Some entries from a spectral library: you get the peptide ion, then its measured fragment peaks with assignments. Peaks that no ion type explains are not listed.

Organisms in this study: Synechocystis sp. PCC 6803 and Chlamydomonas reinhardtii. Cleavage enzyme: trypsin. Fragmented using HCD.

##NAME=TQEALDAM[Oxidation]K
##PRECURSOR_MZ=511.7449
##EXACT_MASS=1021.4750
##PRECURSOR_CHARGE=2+
#m/z (Th),rel_int,assignment
212.103,212,b2-H2O
230.114,999,b2
294.148,456,y2
365.184,294,y3
480.212,281,y4
593.297,240,y5
600.335,312,y6-CH4SO
664.331,563,y6
729.376,574,y7-CH4SO
793.375,760,y7
END
Estimated confidence: firm, 99%